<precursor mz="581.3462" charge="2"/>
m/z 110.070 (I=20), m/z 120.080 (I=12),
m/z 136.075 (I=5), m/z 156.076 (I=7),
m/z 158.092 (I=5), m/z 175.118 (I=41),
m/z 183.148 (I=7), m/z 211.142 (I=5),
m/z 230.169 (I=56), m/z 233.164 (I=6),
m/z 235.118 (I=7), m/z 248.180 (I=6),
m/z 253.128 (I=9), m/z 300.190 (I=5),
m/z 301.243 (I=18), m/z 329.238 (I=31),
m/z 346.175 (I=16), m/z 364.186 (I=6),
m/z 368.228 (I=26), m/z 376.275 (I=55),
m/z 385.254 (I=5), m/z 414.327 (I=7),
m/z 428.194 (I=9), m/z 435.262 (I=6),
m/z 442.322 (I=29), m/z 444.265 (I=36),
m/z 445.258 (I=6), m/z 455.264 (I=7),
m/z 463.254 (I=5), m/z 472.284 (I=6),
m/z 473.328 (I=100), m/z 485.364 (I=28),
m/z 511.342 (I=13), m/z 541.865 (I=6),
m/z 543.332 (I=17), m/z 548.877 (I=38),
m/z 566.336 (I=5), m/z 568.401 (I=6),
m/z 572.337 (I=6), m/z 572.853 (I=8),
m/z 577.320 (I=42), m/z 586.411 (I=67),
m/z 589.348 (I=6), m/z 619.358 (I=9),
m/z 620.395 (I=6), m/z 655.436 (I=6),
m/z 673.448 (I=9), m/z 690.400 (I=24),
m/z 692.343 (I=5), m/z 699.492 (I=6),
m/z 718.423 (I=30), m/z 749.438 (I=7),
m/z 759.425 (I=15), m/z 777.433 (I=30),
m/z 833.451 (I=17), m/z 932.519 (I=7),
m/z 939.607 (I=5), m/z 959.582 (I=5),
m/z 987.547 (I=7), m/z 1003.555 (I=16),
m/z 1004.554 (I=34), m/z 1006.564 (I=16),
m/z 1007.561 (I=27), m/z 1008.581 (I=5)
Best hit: (+229.16)-VDVFSPLR
P(correct): 99%
Calculated mass: 1160.6756 Da
Share of listed intensity explained: 37%
Bonds covered: 6 of 7
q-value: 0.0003
Measured neutral mass: 1160.678 Da
Termini: one end was not made by the enzyme
Peak annotations: {"y1": 175.12, "y3": 385.25, "y4": 472.28, "y5": 619.36, "y6": 718.42, "y7": 833.45, "b1": 329.24, "b2": 444.27, "b3": 543.33, "b4": 690.40, "b5": 777.43, "y1-NH3": 158.09, "y3-NH3": 368.23, "y4-NH3": 455.26, "b5-H2O": 759.43, "a1": 301.24, "a5": 749.44, "precursor-H2O++": 572.34, "Imm-F": 120.08, "cleaved tag": 230.17}

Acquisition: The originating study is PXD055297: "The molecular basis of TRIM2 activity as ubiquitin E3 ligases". Species in the dataset: Homo sapiens and Mus musculus. Conditions of this sample: method: TMT isobaric labelling, high pH reversed-phase fractionation, nanoLC-MS/MS DDA; fraction: fraction 3. The enzyme used for digestion was trypsin. Fragmentation technique: HCD.